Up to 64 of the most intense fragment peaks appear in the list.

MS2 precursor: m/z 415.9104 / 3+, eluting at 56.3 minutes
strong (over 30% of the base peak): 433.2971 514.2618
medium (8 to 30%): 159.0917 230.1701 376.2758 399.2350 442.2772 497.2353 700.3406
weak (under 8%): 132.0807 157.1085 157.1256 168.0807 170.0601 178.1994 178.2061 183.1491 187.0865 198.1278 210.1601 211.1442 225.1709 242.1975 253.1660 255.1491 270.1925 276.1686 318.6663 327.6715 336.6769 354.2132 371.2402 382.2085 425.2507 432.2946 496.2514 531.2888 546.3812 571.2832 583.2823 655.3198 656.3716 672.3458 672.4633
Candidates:
1. RLEDWLGK[TMT6plex], 0.99
PTMs: a TMT 6/10/11-plex tag on K8
Formula: C54[13C]4H93N14[15N]O15
Explained intensity: 79%
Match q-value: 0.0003
Neutral mass: 1244.709 Da
Order not fixed by the main ion series: R1-L2
Annotated peaks: 514.2618 -> b4, 433.2971 -> y2, 159.0917 -> imm W, 399.2350 -> b3, 700.3406 -> b5, 376.2758 -> y1, 497.2353 -> b4-NH3, 230.1701 -> cleaved tag, 546.3812 -> y3, 672.3458 -> a5, 371.2402 -> a3, 382.2085 -> b3-NH3, 270.1925 -> b2, 242.1975 -> a2, 253.1660 -> b2-NH3, 496.2514 -> b4-H2O

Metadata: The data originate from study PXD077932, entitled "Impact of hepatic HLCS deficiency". The analysed material came from Mus musculus. Recorded for this sample: run type: fraction series; material: liver; genotype: Hlcs floxed; time: 24 h fasted; tmt mix: eGFP-injected control and iCre-injected Hlcs liver knockout; fraction: 4. Protease: trypsin. Mass spectrometer Orbitrap Fusion Lumos, fragmentation HCD.